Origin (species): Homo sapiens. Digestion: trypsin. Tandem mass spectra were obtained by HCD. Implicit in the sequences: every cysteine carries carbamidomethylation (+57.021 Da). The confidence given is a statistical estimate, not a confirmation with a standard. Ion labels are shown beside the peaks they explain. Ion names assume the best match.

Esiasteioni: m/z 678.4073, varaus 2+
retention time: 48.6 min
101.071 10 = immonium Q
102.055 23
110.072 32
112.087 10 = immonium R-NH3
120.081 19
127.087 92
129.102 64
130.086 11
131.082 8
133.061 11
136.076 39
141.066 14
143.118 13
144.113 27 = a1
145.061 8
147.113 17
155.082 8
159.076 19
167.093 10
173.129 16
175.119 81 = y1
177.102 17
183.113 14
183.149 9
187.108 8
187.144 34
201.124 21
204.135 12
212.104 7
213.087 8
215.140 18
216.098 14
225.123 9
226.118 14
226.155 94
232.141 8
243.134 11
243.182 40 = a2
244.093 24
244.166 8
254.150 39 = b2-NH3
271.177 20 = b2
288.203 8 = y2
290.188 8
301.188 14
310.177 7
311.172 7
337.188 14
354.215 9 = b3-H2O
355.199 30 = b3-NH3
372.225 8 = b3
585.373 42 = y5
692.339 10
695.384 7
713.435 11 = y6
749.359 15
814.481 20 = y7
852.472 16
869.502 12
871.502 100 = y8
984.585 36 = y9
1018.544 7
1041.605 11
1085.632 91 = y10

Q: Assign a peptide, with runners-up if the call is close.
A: (+43.01)-KVTLGTQPTVLR 0.99

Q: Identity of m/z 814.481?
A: The signal at m/z 814.481 corresponds to y7, namely the last 7 residues (TQPTVLR), charge 1+.

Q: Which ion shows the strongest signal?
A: m/z 871.502 = y8; the last 8 residues (GTQPTVLR), charge 1+.

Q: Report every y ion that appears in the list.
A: y1, y2, y5, y6, y7, y8, y9 and y10.